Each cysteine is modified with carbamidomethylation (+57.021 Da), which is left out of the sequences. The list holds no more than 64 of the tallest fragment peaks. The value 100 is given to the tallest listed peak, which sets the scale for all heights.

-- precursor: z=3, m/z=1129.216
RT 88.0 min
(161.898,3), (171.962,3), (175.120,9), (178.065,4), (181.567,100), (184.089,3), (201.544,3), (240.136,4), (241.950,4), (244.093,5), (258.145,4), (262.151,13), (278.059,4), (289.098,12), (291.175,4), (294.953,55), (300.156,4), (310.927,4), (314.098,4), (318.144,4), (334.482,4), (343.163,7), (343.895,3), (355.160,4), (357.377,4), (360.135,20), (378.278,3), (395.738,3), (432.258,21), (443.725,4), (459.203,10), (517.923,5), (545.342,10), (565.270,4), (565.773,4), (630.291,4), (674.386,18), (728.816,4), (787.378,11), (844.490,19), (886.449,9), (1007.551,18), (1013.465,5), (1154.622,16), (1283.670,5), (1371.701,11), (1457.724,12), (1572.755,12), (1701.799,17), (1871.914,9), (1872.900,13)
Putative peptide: CQAVLSGAVNEVSAQGLEDSSEFYK(+42.01)EIK(+42.01)SR
P(correct): 0.90
Theoretical neutral mass: 3384.6144 Da
Intensity explained: 49%
From protein: Polyphosphatase (PPX1, P38698)
Protein positions: 221-250
Protein's organism: Saccharomyces cerevisiae
Measured neutral mass: 3384.626 Da
Residues the ladder does not order: C1-Q2, L5-A8, N10-Q15, G16-L17
Labelled peaks: 175.120 -> y1; 240.136 -> internal K(+42.01)S-H2O; 244.093 -> internal NE; 258.145 -> internal K(+42.01)S; 262.151 -> y2; 289.098 -> b2; 300.156 -> internal K(+42.01)E; 343.163 -> internal VNE; 360.135 -> b3; 432.258 -> y3; 459.203 -> b4; 545.342 -> y4; 674.386 -> y5; 787.378 -> b8; 844.490 -> y6; 886.449 -> b9; 1007.551 -> y7; 1154.622 -> y8; 1283.670 -> y9; 1457.724 -> y11; 1572.755 -> y12; 1701.799 -> y13; 1871.914 -> y15

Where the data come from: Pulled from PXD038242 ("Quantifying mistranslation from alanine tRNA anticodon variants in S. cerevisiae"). The sample was prepared from Saccharomyces cerevisiae. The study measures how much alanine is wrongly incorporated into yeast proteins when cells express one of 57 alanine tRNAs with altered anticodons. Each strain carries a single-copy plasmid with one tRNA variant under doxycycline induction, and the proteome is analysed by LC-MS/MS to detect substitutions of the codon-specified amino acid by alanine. Bead-beating lysis, reduction/alkylation, LysC digestion (or Sulfo-NHS acetylation plus trypsin for Lys variants), C18 stage-tip desalting; C18 nanoLC 95-min gradient, Orbitrap Eclipse data-dependent HCD MS/MS. Sample conditions: material: cells; medium: medium lacking leucine and uracil. Protease: trypsin. Precursors were fragmented using HCD; instrument: Orbitrap Eclipse.